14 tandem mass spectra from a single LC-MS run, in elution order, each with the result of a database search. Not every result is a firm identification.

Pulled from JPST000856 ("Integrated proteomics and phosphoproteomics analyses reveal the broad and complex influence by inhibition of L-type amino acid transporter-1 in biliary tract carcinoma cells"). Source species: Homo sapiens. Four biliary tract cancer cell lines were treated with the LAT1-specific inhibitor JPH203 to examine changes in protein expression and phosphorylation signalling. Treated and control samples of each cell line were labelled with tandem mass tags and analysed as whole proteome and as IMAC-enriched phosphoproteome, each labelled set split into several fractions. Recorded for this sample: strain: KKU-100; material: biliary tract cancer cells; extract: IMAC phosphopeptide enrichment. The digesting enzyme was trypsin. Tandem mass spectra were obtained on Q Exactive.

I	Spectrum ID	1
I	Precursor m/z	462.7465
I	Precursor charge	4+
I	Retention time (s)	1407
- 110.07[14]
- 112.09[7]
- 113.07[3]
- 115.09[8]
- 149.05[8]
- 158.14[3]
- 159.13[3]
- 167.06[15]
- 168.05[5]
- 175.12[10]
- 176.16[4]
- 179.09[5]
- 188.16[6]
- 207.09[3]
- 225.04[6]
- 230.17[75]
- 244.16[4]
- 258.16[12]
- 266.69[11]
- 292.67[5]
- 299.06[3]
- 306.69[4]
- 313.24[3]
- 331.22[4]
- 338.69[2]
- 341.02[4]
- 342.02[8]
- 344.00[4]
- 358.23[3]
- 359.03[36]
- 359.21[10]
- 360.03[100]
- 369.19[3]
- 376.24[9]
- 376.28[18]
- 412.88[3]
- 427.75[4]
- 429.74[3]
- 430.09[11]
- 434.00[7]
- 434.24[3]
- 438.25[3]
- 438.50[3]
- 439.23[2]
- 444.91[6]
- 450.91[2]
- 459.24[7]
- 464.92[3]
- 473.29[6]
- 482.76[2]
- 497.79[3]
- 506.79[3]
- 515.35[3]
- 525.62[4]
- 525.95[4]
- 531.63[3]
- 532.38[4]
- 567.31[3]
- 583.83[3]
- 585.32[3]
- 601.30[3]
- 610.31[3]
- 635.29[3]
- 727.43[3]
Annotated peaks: 230.17: cleaved tag, 376.28: y1, 110.07: imm(H), 258.16: b2++, 266.69: y2++, 359.21: b1, 112.09: imm(R-NH3), 292.67: b3-H3PO4++, 532.38: y2, 331.22: a1, 438.50: parent-H3PO4++++ iso1, 438.25: parent-H3PO4++++, 506.79: y6-NH3++, 727.43: y4-NH3, 515.35: y2-NH3, 583.83: y7++
Call: (tmt)-ERS(ph)HERPDRK(tmt)
Certainty: 0.99
Competing matches: -
Calculated mass: 1846.9569 Da; Protein: PHD and RING finger domain-containing protein 1 (PHRF1, Q9P1Y6); Residues the ladder does not order: H4-D8

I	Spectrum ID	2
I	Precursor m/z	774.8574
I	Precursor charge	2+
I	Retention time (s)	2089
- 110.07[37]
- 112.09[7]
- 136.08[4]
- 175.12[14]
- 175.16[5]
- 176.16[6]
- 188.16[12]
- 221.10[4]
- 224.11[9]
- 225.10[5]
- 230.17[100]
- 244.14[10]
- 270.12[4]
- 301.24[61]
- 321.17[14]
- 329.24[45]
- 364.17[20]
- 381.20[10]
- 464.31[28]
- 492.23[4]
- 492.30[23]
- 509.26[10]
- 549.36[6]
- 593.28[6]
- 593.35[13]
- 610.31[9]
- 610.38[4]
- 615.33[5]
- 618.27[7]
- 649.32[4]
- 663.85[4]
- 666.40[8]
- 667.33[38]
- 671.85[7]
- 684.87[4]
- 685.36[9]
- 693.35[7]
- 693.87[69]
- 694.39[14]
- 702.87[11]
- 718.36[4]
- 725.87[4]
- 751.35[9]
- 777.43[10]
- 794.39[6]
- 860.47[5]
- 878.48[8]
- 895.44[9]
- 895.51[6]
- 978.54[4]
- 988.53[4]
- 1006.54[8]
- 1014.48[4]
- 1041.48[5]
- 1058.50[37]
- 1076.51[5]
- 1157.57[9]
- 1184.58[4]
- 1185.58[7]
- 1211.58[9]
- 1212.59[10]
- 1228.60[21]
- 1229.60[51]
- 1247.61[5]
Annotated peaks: 230.17: cleaved tag, 301.24: a1, 329.24: b1, 110.07: imm(H), 464.31: a2, 492.30: b2, 175.12: y1, 694.39: b4, 593.35: b3, 509.26: y4-H3PO4, 381.20: y3-H3PO4, 777.43: b5-CH4SO, 244.14: y2-H3PO4, 610.31: y5-H3PO4, 666.40: a4, 1006.54: b7-CH4SO, 878.48: b6-CH4SO, 112.09: imm(R-NH3), 725.87: parent-H3PO4++, 136.08: imm(Y)
Call: (tmt)-VYTTM(ox)TQHS(ph)R
Certainty: 0.99
Competing matches: -
Calculated mass: 1547.7006 Da; Protein: Protein AHNAK2 (AHNAK2, Q8IVF2); Residues the ladder does not order: M5-S9

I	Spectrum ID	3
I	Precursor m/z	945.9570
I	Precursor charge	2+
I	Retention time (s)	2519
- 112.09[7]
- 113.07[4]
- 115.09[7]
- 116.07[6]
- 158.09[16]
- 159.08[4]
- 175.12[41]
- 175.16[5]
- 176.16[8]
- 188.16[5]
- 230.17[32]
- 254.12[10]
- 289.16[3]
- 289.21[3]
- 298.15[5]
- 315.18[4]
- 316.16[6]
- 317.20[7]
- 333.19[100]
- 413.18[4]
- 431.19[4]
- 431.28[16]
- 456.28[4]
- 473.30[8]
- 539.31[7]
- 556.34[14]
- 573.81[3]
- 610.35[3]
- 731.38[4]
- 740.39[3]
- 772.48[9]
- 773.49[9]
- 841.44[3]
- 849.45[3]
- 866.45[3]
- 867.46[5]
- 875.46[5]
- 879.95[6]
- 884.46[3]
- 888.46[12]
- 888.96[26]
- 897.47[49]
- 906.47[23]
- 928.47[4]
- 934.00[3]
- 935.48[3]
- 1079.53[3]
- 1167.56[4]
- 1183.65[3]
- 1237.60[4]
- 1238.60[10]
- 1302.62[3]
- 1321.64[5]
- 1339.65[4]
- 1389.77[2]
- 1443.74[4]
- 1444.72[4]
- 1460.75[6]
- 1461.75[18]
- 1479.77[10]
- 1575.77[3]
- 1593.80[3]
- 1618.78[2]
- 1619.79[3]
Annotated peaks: 333.19: y3, 175.12: y1, 230.17: cleaved tag, 158.09: y1-NH3, 556.34: b3-H3PO4, 473.30: b2, 317.20: b1, 112.09: imm(R-NH3), 1460.75: b13-H3PO4, 316.16: y3-NH3, 315.18: y3-H2O, 456.28: b2-NH3, 431.19: y4-NH3, 1237.60: y13, 289.21: a1, 935.48: y9, 1079.53: y11
Call: (tmt)-SRT(ph)ASGSSVTSLDGTR
Certainty: 0.85
Competing matches: -
Calculated mass: 1889.9047 Da; Protein: Protein NDRG1 (NDRG1, Q92597); Residues the ladder does not order: A4-S5, G6-S7, S8-D13, G14-T15

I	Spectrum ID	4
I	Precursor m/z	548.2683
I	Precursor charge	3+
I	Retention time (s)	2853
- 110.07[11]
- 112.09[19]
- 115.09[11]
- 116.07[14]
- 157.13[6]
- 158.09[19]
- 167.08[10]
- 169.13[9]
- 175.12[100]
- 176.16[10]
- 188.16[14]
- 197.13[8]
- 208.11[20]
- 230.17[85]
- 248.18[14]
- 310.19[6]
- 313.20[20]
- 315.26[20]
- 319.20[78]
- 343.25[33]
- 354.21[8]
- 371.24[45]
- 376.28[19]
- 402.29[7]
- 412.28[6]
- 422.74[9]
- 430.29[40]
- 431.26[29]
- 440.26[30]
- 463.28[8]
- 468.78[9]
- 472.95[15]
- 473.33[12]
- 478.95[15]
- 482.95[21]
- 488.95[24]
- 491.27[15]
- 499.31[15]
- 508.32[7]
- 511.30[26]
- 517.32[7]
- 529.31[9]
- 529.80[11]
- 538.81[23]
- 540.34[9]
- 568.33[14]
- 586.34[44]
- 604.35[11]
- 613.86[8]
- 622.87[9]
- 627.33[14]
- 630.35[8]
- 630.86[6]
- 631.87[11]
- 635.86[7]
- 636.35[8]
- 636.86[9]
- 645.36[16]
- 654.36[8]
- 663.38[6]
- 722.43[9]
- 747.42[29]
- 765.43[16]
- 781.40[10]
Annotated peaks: 175.12: y1, 230.17: cleaved tag, 371.24: y3, 586.34: b4-H3PO4, 430.29: b2, 343.25: b1, 440.26: y4-H3PO4, 431.26: y8-H3PO4++, 511.30: y5-H3PO4, 315.26: a1, 112.09: imm(R-NH3), 158.09: y1-NH3, 499.31: b3-H2O, 468.78: b7-H3PO4++, 354.21: y3-NH3, 517.32: b3, 402.29: a2, 412.28: b2-H2O
Call: (tmt)-LSSS(ph)PPRAS(ph)PVR
Certainty: 0.98
Competing matches: -
Calculated mass: 1641.7844 Da; Protein: Ubiquitin carboxyl-terminal hydrolase 20 (USP20, Q9Y2K6); Residues the ladder does not order: S4-S9, P10-V11

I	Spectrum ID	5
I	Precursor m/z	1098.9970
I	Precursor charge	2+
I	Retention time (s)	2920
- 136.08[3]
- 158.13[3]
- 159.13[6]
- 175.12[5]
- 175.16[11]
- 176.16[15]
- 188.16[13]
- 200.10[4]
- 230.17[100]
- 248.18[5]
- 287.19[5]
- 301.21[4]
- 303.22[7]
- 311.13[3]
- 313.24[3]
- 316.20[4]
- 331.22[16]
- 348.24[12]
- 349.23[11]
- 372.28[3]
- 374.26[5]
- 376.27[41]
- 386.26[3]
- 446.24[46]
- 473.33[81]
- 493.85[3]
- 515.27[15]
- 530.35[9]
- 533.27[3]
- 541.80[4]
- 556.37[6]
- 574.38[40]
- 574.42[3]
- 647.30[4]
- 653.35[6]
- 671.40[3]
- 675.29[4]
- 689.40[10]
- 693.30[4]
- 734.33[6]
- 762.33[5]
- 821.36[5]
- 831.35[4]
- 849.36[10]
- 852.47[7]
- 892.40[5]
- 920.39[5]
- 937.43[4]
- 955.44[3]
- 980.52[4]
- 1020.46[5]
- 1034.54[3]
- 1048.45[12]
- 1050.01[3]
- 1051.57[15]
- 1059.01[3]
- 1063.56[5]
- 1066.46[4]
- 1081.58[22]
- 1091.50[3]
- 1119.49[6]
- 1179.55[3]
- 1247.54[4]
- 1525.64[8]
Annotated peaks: 230.17: cleaved tag, 473.33: y2, 446.24: b2, 376.27: y1, 574.38: y3, 331.22: b1, 515.27: b3-H2O, 1051.57: y7, 1048.45: b8-H3PO4, 849.36: b6-H3PO4, 689.40: y4, 1525.64: b12-H3PO4, 303.22: a1, 852.47: y5, 1119.49: b9-H3PO4, 556.37: y3-H2O, 920.39: b7-H3PO4, 762.33: b5-H3PO4, 675.29: b4-H2O, 200.10: internal-AQ, 693.30: b4, 980.52: y6, 1247.54: b10-H3PO4, 136.08: imm(Y), 1050.01: parent-H3PO4++, 533.27: b3, 671.40: y4-H2O
Call: (tmt)-TDSC(cam)S(ph)SAQAQYDTPK(tmt)
Certainty: 0.60
Competing matches: (tmt)-TDSC(cam)SS(ph)AQAQYDTPK(tmt) 0.40
Localization is not certain.
Protein: Discoidin, CUB and LCCL domain-containing protein 2 (DCBLD2, Q96PD2)

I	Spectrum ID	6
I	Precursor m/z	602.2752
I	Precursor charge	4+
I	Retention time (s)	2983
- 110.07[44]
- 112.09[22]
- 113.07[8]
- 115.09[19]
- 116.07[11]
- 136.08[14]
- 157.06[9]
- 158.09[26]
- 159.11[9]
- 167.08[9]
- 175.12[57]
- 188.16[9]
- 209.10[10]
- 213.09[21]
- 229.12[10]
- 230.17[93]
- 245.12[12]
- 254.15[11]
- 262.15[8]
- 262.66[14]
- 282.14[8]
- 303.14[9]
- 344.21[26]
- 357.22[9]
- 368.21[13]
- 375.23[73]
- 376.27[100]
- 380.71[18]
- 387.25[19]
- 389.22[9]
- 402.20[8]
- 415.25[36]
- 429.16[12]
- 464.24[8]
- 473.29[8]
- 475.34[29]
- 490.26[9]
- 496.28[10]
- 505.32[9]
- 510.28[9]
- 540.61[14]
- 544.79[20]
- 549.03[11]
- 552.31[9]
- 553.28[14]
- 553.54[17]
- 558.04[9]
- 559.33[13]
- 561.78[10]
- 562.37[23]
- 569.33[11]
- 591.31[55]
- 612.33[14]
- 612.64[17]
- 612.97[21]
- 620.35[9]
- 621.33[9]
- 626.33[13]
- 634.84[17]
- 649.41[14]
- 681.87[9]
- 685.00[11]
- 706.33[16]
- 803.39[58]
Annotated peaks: 230.17: cleaved tag, 375.23: y3, 803.39: y7, 175.12: y1, 591.31: y5, 110.07: imm(H), 415.25: b2, 344.21: b1, 158.09: y1-NH3, 112.09: imm(R-NH3), 213.09: internal-PD, 387.25: a2, 706.33: y6, 136.08: imm(Y), 245.12: y2-NH3, 429.16: internal-PDTD, 561.78: y9++, 209.10: internal-AH, 229.12: internal-DL, 357.22: y3-H2O, 621.33: b4-H3PO4, 552.31: b3, 389.22: b5-H3PO4++, 490.26: y4, 510.28: b7-H3PO4++, 402.20: y7++, 262.15: y2
Call: (tmt)-NAHS(ph)RLES(ph)YRPDTDLSR
Certainty: 0.90
Competing matches: (tmt)-NAHS(ph)RLESY(ph)RPDTDLSR 0.10
Localization is not certain.
Calculated mass: 2405.0729 Da; Protein: Cyclin-Y (CCNY, Q8ND76); Residues the ladder does not order: S4-S8, Y9-R10

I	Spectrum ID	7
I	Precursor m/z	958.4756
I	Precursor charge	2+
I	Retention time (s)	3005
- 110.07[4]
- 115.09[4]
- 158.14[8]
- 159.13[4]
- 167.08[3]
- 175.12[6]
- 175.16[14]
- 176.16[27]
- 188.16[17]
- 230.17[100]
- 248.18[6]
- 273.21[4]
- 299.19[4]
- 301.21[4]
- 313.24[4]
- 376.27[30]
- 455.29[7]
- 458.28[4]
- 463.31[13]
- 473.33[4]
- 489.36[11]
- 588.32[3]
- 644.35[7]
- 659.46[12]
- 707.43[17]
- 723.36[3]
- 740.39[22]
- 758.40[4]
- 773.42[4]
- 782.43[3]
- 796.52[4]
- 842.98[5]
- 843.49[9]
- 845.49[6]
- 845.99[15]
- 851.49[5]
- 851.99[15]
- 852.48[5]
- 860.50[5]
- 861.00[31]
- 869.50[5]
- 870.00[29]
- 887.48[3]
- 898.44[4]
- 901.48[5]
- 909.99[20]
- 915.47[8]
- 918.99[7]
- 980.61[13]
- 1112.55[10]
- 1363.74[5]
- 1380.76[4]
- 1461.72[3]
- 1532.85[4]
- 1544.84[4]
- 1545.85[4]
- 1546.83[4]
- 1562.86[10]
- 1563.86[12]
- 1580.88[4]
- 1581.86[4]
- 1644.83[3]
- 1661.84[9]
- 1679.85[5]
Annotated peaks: 230.17: cleaved tag, 376.27: y1, 980.61: y7, 659.46: y4, 489.36: y2, 455.29: b2-H3PO4, 796.52: y5, 110.07: imm(H)
Call: (tmt)-S(ph)RESS(ph)PSHGLLK(tmt)
Certainty: 0.70
Competing matches: (tmt)-S(ph)RES(ph)SPSHGLLK(tmt) 0.15
Localization is not certain.
Protein: Deubiquitinating protein VCPIP1 (VCPIP1, Q96JH7)

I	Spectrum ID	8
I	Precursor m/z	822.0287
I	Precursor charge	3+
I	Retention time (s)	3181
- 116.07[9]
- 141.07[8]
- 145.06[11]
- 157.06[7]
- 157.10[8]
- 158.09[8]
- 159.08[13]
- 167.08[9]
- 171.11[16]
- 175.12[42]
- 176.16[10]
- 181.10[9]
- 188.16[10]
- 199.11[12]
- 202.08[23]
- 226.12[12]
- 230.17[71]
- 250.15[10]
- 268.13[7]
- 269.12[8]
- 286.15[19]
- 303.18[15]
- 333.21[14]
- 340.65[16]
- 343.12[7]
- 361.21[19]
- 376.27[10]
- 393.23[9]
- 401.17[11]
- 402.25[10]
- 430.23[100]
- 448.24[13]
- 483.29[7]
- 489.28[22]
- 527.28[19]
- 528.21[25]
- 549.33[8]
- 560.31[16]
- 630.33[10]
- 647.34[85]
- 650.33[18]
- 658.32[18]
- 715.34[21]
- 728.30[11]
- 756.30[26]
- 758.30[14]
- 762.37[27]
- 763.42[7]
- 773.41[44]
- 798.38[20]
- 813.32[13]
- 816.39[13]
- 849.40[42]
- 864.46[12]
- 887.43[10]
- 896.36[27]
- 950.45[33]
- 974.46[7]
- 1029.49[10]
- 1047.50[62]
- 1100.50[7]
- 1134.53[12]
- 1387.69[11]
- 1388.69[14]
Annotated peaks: 430.23: b2-H3PO4, 647.34: y6, 230.17: cleaved tag, 1047.50: y10, 175.12: y1, 849.40: y8, 950.45: y9, 896.36: b6-H2O, 762.37: y7, 756.30: b4, 528.21: b2, 202.08: internal-SN, 489.28: y4, 715.34: b5-H3PO4, 527.28: b3-H3PO4, 286.15: y2-NH3, 361.21: b1, 658.32: b4-H3PO4, 171.11: internal-PT-CO, 560.31: y5, 303.18: y2, 333.21: a1, 159.08: internal-GT, 813.32: b5, 816.39: b6-H3PO4, 199.11: internal-PT, 1134.53: y11, 145.06: internal-SG, 728.30: a4, 401.17: internal-PTSD, 1029.49: y10-H2O, 887.43: b7-H3PO4, 402.25: y3, 181.10: internal-PT-H2O, 141.07: internal-GT-H2O, 158.09: y1-NH3, 974.46: b8-H3PO4
Call: (tmt)-MS(ph)PMGTASGSNSPTSDSASVQR
Certainty: 0.99
Competing matches: -
Calculated mass: 2463.0610 Da; Protein: AN1-type zinc finger protein 5 (ZFAND5, O76080); Residues the ladder does not order: P3-M4, T6-N11

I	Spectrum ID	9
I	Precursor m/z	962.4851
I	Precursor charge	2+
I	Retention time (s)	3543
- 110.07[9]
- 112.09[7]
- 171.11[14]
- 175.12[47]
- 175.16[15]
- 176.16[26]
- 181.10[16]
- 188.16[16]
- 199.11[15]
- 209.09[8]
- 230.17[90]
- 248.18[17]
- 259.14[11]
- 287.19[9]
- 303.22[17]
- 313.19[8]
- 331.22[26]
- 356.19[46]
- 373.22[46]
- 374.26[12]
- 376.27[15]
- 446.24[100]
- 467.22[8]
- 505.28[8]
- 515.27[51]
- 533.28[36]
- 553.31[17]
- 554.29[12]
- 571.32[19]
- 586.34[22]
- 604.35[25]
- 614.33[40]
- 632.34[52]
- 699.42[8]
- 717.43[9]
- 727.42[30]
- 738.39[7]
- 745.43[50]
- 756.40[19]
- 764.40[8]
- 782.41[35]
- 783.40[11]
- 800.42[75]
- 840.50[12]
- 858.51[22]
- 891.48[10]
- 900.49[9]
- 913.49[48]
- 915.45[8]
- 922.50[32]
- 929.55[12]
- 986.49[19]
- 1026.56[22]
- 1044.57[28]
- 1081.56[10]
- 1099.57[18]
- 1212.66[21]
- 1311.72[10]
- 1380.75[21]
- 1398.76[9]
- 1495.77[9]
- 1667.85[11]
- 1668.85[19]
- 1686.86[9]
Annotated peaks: 446.24: b2, 230.17: cleaved tag, 800.42: y7, 515.27: b3-H3PO4, 913.49: parent-H3PO4++, 175.12: y1, 373.22: y3, 356.19: y3-NH3, 614.33: b4-H3PO4, 782.41: y7-H2O, 727.42: b5-H3PO4, 331.22: b1, 1026.56: b8-H3PO4, 1212.66: y11, 1380.75: y13-H3PO4, 571.32: y5, 986.49: y9, 1099.57: y10, 553.31: y5-H2O, 303.22: a1, 181.10: internal-TP-H2O, 199.11: internal-TP, 171.11: internal-TP-CO, 840.50: b6-H3PO4, 554.29: y5-NH3, 259.14: y2-NH3, 783.40: y7-NH3, 1081.56: y10-H2O, 1311.72: y12, 1495.77: y14-H3PO4, 915.45: y8, 112.09: imm(R-NH3)
Call: (tmt)-TDS(ph)VIIADQTPTPTR
Certainty: 0.55
Competing matches: (tmt)-TDSVIIADQT(ph)PTPTR 0.40
Localization is not certain.
Protein: Cyclic AMP-dependent transcription factor ATF-7 (ATF7, P17544)

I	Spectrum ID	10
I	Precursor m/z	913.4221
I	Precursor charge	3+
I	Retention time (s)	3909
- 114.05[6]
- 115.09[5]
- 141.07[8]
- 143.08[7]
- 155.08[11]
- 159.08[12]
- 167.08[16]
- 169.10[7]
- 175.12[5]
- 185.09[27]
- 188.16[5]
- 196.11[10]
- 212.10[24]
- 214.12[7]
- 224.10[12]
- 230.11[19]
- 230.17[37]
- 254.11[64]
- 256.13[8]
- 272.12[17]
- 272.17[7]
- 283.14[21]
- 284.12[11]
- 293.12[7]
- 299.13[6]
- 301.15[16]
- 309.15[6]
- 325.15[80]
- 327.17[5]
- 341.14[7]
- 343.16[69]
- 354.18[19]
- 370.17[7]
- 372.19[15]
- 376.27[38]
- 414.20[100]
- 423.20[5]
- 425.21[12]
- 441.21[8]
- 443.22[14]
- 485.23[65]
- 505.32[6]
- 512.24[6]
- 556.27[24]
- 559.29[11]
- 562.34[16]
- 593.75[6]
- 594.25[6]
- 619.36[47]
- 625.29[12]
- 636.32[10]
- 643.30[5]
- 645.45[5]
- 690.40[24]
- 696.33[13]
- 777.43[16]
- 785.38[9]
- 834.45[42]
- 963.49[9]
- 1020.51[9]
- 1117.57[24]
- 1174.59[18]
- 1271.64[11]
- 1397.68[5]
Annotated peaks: 414.20: b5, 325.15: b4-H2O, 343.16: b4, 485.23: b6, 254.11: b3-H2O, 619.36: y4, 834.45: y7, 376.27: y1, 230.17: cleaved tag, 185.09: b2, 690.40: y5, 1117.57: y10, 212.10: internal-GPG, 556.27: b7, 230.11: internal-ASA, 1174.59: y11, 272.12: b3, 562.34: y3, 301.15: internal-ASAA, 167.08: b2-H2O, 777.43: y6, 696.33: b9-H2O, 625.29: b8-H2O, 159.08: internal-AS, 284.12: internal-PGE, 155.08: internal-PG, 559.29: y10++, 1271.64: y12, 636.32: y12++, 963.49: y8, 1020.51: y9, 785.38: b10, 141.07: internal-AS-H2O, 143.08: internal-AA, 214.12: internal-AAA, 341.14: internal-GPGE, 309.15: internal-PGPG, 114.05: b1, 505.32: y2, 643.30: b8, 115.09: internal-AA-CO, 1397.68: y14-H3PO4
Call: (ac)-AASAAAASAAAASAASGS(ph)PGPGEGSAGGEK(tmt)
Certainty: 0.65
Competing matches: (ac)-AASAAAASAAAAS(ph)AASGSPGPGEGSAGGEK(tmt) 0.20; (ac)-AASAAAASAAAASAAS(ph)GSPGPGEGSAGGEK(tmt) 0.10
Localization is not certain.
Protein: Transcription intermediary factor 1-beta (TRIM28, Q13263)

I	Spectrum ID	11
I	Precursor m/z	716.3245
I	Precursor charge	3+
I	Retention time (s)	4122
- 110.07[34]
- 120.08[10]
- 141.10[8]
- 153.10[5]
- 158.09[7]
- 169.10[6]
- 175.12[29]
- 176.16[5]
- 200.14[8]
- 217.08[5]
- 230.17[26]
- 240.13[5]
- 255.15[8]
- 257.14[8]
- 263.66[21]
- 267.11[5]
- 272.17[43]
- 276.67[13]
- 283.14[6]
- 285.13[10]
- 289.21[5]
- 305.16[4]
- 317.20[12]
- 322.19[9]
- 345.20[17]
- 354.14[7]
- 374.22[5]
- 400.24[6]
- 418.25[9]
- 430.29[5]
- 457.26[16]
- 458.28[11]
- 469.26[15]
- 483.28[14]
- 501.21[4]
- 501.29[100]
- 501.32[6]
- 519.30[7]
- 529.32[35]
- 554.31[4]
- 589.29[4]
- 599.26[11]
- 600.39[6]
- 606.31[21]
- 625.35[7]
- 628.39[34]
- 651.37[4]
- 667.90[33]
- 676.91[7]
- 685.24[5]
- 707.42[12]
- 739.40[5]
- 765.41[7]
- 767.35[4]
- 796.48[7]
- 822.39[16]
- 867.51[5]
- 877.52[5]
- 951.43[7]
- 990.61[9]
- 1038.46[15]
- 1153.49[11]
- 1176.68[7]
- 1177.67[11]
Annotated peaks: 501.29: b3-H3PO4, 110.07: imm(H), 175.12: y1, 230.17: cleaved tag, 606.31: y4, 822.39: y6, 1038.46: y8, 469.26: y3, 317.20: b1, 1153.49: y9, 599.26: b3, 285.13: internal-HF, 120.08: imm(F), 322.19: y2, 418.25: b2, 257.14: internal-HF-CO, 141.10: internal-PA-CO, 354.14: internal-SEH, 158.09: y1-NH3, 951.43: y7, 169.10: internal-PA, 283.14: internal-PAN, 400.24: b2-H2O, 217.08: internal-SE, 267.11: internal-EH, 289.21: a1, 767.35: b5, 589.29: y4-NH3, 501.21: internal-SEHF, 305.16: y2-NH3
Call: (tmt)-STT(ph)PANLDSESEHFFR
Certainty: 0.95
Competing matches: -
Calculated mass: 2145.9571 Da; Protein: Serine-protein kinase ATM (ATM, Q13315); Residues the ladder does not order: P4-A5, N6-L7, S11-E12

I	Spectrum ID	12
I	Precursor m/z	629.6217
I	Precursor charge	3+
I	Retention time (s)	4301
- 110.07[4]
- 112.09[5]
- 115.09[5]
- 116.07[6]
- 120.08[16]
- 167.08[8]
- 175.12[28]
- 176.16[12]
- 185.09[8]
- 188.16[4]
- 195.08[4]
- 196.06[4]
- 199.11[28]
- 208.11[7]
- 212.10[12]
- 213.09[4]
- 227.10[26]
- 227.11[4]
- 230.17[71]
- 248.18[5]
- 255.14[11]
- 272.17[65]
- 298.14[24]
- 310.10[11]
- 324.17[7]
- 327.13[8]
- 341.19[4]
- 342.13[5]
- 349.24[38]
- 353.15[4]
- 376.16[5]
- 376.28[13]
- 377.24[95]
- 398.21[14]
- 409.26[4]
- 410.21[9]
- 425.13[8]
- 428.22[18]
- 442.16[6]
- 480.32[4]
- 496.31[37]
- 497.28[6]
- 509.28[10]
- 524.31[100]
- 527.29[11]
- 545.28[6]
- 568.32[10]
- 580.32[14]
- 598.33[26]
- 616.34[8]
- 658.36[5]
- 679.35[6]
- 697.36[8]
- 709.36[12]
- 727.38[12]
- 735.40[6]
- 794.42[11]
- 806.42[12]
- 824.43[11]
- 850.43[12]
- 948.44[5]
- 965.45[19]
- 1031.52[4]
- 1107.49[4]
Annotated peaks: 524.31: b2, 377.24: b1, 230.17: cleaved tag, 272.17: y2, 349.24: a1, 496.31: a2, 175.12: y1, 199.11: internal-PE-CO, 598.33: y6-H3PO4, 227.10: internal-PE, 298.14: internal-PEA, 965.45: b6, 428.22: y4-H3PO4, 120.08: imm(F), 850.43: b5, 212.10: internal-PN, 727.38: y7-H3PO4, 255.14: y2-NH3, 527.29: y5-H3PO4, 824.43: y8-H3PO4, 327.13: internal-PND, 185.09: internal-DP-CO, 735.40: b4, 442.16: internal-PNDD, 112.09: imm(R-NH3), 342.13: internal-DPE, 341.19: y3-H3PO4, 213.09: internal-DP
Call: (tmt)-FFPNDDPEAVSS(ph)PR
Certainty: 0.95
Competing matches: -
Calculated mass: 1885.8450 Da; Protein: Ribosomal protein S6 kinase delta-1 (RPS6KC1, Q96S38); Residues the ladder does not order: P3-N4, P7-S12

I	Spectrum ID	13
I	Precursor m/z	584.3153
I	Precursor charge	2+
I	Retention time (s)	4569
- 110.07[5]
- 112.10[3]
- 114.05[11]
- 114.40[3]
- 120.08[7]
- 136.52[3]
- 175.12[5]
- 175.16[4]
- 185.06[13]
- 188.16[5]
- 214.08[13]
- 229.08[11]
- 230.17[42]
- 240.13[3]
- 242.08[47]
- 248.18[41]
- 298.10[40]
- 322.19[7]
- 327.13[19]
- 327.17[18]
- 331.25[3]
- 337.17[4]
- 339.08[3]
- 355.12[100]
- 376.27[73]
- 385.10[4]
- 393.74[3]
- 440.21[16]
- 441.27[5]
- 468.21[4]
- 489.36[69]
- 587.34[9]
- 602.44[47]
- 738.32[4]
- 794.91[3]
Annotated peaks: 355.12: b4-H3PO4, 376.27: y1, 489.36: y2, 602.44: y3, 230.17: cleaved tag, 298.10: b3-H3PO4, 114.05: b1, 229.08: b2, 468.21: b5-H3PO4
Call: (ac)-ADS(ph)GLLLK(tmt)
Certainty: 0.99
Competing matches: -
Calculated mass: 1166.6151 Da; Protein: Polynucleotide 5'-hydroxyl-kinase NOL9 (NOL9, Q5SY16); Residues the ladder does not order: S3-L5

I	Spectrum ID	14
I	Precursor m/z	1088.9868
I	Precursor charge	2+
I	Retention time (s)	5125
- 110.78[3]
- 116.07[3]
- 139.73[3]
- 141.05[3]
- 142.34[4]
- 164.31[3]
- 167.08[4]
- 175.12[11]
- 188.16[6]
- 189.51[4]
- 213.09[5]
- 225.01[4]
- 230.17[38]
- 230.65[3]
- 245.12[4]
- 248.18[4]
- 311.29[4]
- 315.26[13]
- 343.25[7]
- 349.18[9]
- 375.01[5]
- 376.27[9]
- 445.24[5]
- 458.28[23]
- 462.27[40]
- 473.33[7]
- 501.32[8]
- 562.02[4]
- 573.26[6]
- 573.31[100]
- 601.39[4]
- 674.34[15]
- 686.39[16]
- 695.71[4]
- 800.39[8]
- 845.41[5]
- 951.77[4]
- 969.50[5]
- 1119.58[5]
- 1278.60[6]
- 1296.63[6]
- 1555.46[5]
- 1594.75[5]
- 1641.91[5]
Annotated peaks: 573.31: b3, 462.27: y4, 230.17: cleaved tag, 458.28: b2, 686.39: b4, 674.34: y6, 315.26: a1, 175.12: y1, 349.18: y3, 343.25: b1, 213.09: internal-PD, 445.24: y4-NH3, 245.12: y2-NH3
Call: (tmt)-IDDIPGLS(ph)DTS(ph)PDLSSR
Certainty: 0.60
Competing matches: (tmt)-IDDIPGLSDT(ph)S(ph)PDLSSR 0.30; (tmt)-IDDIPGLS(ph)DT(ph)SPDLSSR 0.05
Localization is not certain.
Protein: Solute carrier family 12 member 6 (SLC12A6, Q9UHW9)